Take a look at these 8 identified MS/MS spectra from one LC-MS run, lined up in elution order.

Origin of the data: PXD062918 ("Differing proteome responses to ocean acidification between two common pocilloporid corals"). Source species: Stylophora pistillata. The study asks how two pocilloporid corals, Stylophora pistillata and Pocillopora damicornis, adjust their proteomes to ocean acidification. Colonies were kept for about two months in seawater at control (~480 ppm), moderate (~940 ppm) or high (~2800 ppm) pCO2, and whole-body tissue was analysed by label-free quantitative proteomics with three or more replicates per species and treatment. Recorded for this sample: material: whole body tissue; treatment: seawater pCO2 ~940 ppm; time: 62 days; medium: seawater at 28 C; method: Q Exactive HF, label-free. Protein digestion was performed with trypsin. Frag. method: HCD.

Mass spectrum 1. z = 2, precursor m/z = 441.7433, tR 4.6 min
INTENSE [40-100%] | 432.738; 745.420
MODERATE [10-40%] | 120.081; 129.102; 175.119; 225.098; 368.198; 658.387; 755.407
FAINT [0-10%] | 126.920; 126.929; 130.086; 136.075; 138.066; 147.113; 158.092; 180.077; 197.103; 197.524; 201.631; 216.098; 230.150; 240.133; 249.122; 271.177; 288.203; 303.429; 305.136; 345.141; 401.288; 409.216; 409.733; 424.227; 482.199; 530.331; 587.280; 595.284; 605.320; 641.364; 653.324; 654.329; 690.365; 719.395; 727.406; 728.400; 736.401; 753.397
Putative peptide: HSQEILR, probability 99%
What each peak is: 175.119 = y1+, 288.203 = y2+, 401.288 = y3+, 530.331 = y4+, 658.387 = y5+, 745.420 = y6+, 225.098 = b2+, 482.199 = b4+, 595.284 = b5+, 158.092 = y1-NH3+, 271.177 = y2-NH3+, 641.364 = y5-NH3+, 727.406 = y6-H2O+, 728.400 = y6-NH3+, 197.103 = a2+, 432.738 = precursor-H2O++, 216.098 = int SQ, 345.141 = int SQE

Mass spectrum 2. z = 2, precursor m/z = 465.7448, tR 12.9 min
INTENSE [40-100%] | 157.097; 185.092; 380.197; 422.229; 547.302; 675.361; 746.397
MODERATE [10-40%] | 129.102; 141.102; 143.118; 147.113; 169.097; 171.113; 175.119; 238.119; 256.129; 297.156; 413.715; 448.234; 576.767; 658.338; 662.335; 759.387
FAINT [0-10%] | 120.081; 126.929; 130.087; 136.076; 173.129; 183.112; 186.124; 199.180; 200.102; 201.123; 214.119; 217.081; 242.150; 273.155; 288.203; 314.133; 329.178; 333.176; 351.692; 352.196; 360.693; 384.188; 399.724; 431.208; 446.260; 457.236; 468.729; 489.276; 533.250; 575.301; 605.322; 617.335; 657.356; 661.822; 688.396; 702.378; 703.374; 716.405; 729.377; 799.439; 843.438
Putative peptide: SPAQVC(cam)IR, probability 85% or SPAQVC(cam)LR, probability 10%
I/L variants: identical fragment masses.
What each peak is (best match): 175.119 = y1+, 288.203 = y2+, 448.234 = y3+, 547.302 = y4+, 675.361 = y5+, 746.397 = y6+, 422.229 = y7++, 185.092 = b2+, 256.129 = b3+, 384.188 = b4+, 431.208 = y3-NH3+, 658.338 = y5-NH3+, 729.377 = y6-NH3+, 413.715 = y7-NH3++, 238.119 = b3-H2O+, 157.097 = a2+, 457.236 = precursor-NH3++, 141.102 = int PA-CO, 169.097 = int PA, 200.102 = int AQ, 297.156 = int PAQ

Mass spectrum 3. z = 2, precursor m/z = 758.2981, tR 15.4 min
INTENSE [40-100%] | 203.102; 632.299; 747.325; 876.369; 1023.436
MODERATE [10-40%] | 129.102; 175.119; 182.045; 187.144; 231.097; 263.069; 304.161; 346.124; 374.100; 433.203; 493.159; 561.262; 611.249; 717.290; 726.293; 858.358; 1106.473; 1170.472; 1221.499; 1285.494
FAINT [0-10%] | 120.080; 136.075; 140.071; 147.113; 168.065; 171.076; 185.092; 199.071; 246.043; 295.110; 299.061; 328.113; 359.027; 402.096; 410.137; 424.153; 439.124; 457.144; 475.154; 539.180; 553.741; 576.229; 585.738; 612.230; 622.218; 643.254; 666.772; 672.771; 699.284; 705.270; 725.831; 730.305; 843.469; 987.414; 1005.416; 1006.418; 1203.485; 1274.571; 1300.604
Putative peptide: TEDM(ox)FEDAQEER, probability 99%
What each peak is: 175.119 = y1+, 304.161 = y2+, 433.203 = y3+, 561.262 = y4+, 632.299 = y5+, 747.325 = y6+, 876.369 = y7+, 1023.436 = y8+, 1170.472 = y9+, 585.738 = y9++, 1285.494 = y10+, 643.254 = y10++, 231.097 = b2+, 346.124 = b3+, 493.159 = b4+, 730.305 = y6-NH3+, 858.358 = y7-H2O+, 1006.418 = y8-NH3+, 1106.473 = y9-CH4SO+, 553.741 = y9-CH4SO++, 1221.499 = y10-CH4SO+, 611.249 = y10-CH4SO++, 328.113 = b3-H2O+, 576.229 = b5-CH4SO+, 622.218 = b5-H2O+, 705.270 = b6-CH4SO+, 203.102 = a2+, 726.293 = precursor-CH4SO++, 263.069 = int DM(ox), 295.110 = int M(ox)F, 410.137 = int DM(ox)F, 424.153 = int M(ox)FE, 539.180 = int EDM(ox)F, 120.080 = Imm-F

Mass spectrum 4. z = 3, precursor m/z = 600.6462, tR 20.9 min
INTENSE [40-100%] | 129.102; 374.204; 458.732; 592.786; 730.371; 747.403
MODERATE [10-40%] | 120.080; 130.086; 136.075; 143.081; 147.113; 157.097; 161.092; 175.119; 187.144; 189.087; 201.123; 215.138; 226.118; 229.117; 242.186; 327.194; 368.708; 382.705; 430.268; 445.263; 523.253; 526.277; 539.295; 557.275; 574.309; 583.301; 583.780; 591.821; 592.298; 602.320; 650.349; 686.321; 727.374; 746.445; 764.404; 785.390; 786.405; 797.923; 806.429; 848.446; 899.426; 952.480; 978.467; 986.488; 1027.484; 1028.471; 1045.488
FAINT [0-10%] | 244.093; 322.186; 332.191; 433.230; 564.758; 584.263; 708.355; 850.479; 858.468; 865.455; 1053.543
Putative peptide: STPIRGDPQTPGYPSVK, probability 90%
What each peak is: 147.113 = y1+, 430.268 = y4+, 650.349 = y6+, 747.403 = y7+, 374.204 = y7++, 848.446 = y8+, 806.429 = y15++, 189.087 = b2+, 727.374 = b7+, 952.480 = b9+, 1053.543 = b10+, 129.102 = y1-H2O+, 130.086 = y1-NH3+, 730.371 = y7-NH3+, 797.923 = y15-NH3++, 161.092 = a2+, 539.295 = int PIRGD, 136.075 = Imm-Y

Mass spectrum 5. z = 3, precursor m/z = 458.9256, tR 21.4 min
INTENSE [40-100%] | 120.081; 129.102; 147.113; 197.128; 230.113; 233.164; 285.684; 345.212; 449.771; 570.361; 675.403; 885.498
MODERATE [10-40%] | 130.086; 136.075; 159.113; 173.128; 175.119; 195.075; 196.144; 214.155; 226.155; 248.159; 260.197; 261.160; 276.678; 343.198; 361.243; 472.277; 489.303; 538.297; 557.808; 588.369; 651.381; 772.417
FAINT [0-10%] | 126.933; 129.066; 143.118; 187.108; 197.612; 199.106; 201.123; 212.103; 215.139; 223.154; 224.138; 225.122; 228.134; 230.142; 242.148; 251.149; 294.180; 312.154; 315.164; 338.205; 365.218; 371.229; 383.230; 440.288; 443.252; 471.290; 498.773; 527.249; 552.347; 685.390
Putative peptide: FITQISDPKPTK, probability 99%
What each peak is: 147.113 = y1+, 248.159 = y2+, 345.212 = y3+, 570.361 = y5+, 285.684 = y5++, 685.390 = y6+, 343.198 = y6++, 772.417 = y7+, 885.498 = y8+, 443.252 = y8++, 557.808 = y10++, 261.160 = b2+, 129.102 = y1-H2O+, 130.086 = y1-NH3+, 552.347 = y5-H2O+, 276.678 = y5-H2O++, 498.773 = y9-NH3++, 233.164 = a2+, 173.128 = int IS-CO, 197.128 = int IT-H2O, 199.106 = int PT, 201.123 = int IS, 212.103 = int TQ-H2O, 215.139 = int IT, 226.155 = int PK, 230.113 = int TQ, 120.081 = Imm-F
Looks chimeric with: QLSVQITK, charge 2, m/z 458.78; its peaks: 242.148 = b2+, 361.243 = y3+, 489.303 = y4+, 588.369 = y5+, 675.403 = y6+

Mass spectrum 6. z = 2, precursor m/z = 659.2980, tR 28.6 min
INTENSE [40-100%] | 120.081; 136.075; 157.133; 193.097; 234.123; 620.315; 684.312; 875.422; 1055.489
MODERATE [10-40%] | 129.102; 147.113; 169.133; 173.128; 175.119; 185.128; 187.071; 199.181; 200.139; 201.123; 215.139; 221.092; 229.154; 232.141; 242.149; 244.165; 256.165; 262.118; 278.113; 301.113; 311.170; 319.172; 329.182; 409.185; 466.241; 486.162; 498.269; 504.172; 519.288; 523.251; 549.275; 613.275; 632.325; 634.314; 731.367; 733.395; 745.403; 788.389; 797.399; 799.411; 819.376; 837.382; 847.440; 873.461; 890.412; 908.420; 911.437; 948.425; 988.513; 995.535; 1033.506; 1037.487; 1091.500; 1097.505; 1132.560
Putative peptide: GYGENIAM(ox)FSGR, probability 99%
What each peak is: 175.119 = y1+, 232.141 = y2+, 319.172 = y3+, 466.241 = y4+, 613.275 = y5+, 684.312 = y6+, 797.399 = y7+, 911.437 = y8+, 1097.505 = y10+, 221.092 = b2+, 278.113 = b3+, 549.275 = y5-CH4SO+, 620.315 = y6-CH4SO+, 733.395 = y7-CH4SO+, 847.440 = y8-CH4SO+, 1033.506 = y10-CH4SO+, 504.172 = b5-NH3+, 193.097 = a2+, 301.113 = int GEN, 120.081 = Imm-F, 136.075 = Imm-Y

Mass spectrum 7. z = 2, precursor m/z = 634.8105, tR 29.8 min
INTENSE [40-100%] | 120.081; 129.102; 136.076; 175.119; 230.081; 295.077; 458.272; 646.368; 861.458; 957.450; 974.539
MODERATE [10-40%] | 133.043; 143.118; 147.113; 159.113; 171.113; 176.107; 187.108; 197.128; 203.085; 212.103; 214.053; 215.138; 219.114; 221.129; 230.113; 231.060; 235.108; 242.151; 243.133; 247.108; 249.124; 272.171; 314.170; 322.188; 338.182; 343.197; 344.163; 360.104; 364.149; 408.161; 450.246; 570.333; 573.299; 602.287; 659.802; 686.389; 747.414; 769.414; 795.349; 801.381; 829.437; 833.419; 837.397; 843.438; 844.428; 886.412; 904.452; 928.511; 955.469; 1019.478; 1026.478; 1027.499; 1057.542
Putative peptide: M(ox)M(ox)LNTPVQFR, probability 99%
What each peak is: 175.119 = y1+, 322.188 = y2+, 450.246 = y3+, 646.368 = y5+, 747.414 = y6+, 861.458 = y7+, 974.539 = y8+, 295.077 = b2+, 408.161 = b3+, 843.438 = y7-H2O+, 844.428 = y7-NH3+, 344.163 = b3-CH4SO+, 120.081 = Imm-F

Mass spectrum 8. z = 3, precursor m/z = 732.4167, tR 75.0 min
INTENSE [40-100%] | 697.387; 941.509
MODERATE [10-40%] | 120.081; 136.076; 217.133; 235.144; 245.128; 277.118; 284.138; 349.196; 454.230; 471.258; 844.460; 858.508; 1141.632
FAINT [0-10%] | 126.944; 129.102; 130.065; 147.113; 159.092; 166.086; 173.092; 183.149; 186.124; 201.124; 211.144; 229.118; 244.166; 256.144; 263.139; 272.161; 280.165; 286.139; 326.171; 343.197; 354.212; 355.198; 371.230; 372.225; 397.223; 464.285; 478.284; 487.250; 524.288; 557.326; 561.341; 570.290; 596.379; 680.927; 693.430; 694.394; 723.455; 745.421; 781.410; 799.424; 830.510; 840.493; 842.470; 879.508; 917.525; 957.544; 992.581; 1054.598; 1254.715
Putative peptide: VYGKLPSLPWLPFPLDQPK, probability 99%
What each peak is: 147.113 = y1+, 244.166 = y2+, 372.225 = y3+, 487.250 = y4+, 697.387 = y6+, 349.196 = y6++, 844.460 = y7+, 941.509 = y8+, 471.258 = y8++, 1054.598 = y9+, 263.139 = b2+, 561.341 = b5+, 745.421 = b7+, 858.508 = b8+, 478.284 = b9++, 1141.632 = b10+, 1254.715 = b11+, 129.102 = y1-H2O+, 354.212 = y3-H2O+, 355.198 = y3-NH3+, 245.128 = b2-H2O+, 840.493 = b8-H2O+, 235.144 = a2+, 830.510 = a8+, 183.149 = int LP-CO, 186.124 = int GK, 201.124 = int SL, 211.144 = int LP, 229.118 = int LD, 256.144 = int PW-CO, 284.138 = int PW, 326.171 = int PLD, 397.223 = int LPW, 454.230 = int PLDQ, 570.290 = int PFPLD, 694.394 = int PSLPWL, 120.081 = Imm-F, 136.076 = Imm-Y, 159.092 = Imm-W